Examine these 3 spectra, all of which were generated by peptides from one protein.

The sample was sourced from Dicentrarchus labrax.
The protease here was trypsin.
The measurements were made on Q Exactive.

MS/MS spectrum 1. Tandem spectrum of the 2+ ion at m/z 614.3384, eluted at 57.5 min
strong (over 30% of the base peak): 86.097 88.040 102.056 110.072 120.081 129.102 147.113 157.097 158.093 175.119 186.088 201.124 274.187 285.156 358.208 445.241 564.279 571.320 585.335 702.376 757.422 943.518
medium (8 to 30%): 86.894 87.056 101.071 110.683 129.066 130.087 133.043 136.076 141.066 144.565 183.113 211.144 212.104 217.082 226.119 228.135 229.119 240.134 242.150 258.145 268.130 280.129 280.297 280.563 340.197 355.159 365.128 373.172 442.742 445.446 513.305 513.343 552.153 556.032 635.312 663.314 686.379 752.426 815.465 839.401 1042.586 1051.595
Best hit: NAVGALSGLSPNK, near certain
Fragment ions: {"147.113": "y1 +K", "358.208": "y3 +PN", "445.241": "y4 +S", "702.376": "y7 +SGL", "815.465": "y8 +L", "943.518": "y10 +GA", "1042.586": "y11 +V", "186.088": "b2 +NA", "285.156": "b3 +V", "129.102": "y1-H2O", "130.087": "y1-NH3", "340.197": "y3-H2O", "268.130": "b3-NH3", "87.056": "a1", "158.093": "a2", "228.135": "int AVG", "240.134": "int LSG-H2O", "242.150": "int GAL", "258.145": "int LSG", "86.097": "imm L/I"}

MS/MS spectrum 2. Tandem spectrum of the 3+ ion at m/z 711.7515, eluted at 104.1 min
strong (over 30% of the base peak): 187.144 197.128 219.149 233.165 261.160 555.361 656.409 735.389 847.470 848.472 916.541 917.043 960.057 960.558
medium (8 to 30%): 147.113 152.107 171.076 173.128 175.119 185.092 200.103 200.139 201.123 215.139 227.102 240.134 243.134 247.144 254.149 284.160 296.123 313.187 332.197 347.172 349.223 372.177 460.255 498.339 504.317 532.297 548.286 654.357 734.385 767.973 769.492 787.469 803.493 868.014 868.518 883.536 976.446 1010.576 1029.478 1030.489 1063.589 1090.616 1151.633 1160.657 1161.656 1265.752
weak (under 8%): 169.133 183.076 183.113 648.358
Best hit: LTSPEALRPSVVNITGPLIR, near certain
Fragment ions: {"175.119": "y1 +R", "498.339": "y4 +PLI", "555.361": "y5 +G", "656.409": "y6 +T", "769.492": "y7 +I", "883.536": "y8 +N", "1265.752": "y12", "767.973": "y14++ +LR", "803.493": "y15++ +A", "868.014": "y16++ +E", "916.541": "y17++ +P", "960.057": "y18++ +S", "1010.576": "y19++ +T", "215.139": "b2 +LT", "1151.633": "b11", "197.128": "b2-H2O", "284.160": "b3-H2O", "187.144": "a2", "313.187": "int VVN", "868.518": "y16++ 13C", "917.043": "y17++ 13C"}
Likely interfering peptide: IFAQIISVC[Carbamidomethyl]VAAK, 2+, precursor 710.40. Ions: y1 147.113, b2 261.160, b3 332.197, b4 460.255, y5 548.286, y7 734.385, y8 847.470, y9 960.558

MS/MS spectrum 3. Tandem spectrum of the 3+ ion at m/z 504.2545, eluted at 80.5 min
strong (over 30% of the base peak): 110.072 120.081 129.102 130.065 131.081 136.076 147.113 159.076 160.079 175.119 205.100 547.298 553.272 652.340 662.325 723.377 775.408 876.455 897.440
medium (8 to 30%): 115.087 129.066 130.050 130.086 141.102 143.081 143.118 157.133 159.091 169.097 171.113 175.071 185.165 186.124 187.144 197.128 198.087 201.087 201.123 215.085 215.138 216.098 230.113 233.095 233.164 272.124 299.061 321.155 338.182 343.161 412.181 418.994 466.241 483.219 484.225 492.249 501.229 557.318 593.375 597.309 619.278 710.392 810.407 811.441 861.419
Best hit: SAAAEALSSAVSQYR, near certain
Fragment ions: {"175.119": "y1 +R", "338.182": "y2 +Y", "466.241": "y3 +Q", "553.272": "y4 +S", "652.340": "y5 +V", "723.377": "y6 +A", "810.407": "y7 +S", "897.440": "y8 +S", "159.076": "b2 +SA", "230.113": "b3 +A", "501.229": "b6 +AEA", "321.155": "y2-NH3", "412.181": "b5-H2O", "483.219": "b6-H2O", "131.081": "a2", "272.124": "int AAE", "343.161": "int AAAE", "136.076": "imm Y"}

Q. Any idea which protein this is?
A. GCN1 activator of EIF2AK4 (gcn1, A0A8C4H883).